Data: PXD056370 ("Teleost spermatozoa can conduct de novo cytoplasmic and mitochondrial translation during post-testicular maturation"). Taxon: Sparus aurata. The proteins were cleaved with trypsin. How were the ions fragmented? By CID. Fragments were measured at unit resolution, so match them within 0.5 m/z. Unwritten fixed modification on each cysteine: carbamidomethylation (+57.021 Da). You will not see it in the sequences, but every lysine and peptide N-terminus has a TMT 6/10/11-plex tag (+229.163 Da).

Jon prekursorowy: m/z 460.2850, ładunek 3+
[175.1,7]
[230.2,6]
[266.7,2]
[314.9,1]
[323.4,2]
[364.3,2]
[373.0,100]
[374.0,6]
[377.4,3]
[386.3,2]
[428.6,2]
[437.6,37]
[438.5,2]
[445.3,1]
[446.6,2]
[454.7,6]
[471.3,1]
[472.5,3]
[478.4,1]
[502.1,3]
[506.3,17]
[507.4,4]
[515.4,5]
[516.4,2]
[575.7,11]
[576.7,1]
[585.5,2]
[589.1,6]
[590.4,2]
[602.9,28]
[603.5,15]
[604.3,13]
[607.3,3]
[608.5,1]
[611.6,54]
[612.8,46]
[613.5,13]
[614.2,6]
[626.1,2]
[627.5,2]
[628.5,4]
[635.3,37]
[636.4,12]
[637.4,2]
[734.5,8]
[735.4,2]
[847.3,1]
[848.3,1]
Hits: {"FEEVLKR": "99%"}
Modifications: only the fixed ones
Calculated monoisotopic mass: 1377.8386 Da
Precursor error: -3.9 ppm
Explained intensity: 56%
Cleavages seen: 5 of 6
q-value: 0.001
Identified fragments: 175.1 -> y(1) | 323.4 -> y(3)++ | 373.0 -> y(4)++ | 437.6 -> y(5)++ | 502.1 -> y(6)++ | 506.3 -> b(2) | 507.4 -> b(2) iso1 | 515.4 -> y(2)-NH3 | 516.4 -> y(2)-NH3 iso1 | 602.9 -> b(6)++ | 607.3 -> a(3) | 627.5 -> y(3)-H2O | 628.5 -> y(3)-NH3 | 635.3 -> b(3) | 636.4 -> b(3) iso1 | 734.5 -> b(4) | 735.4 -> b(4) iso1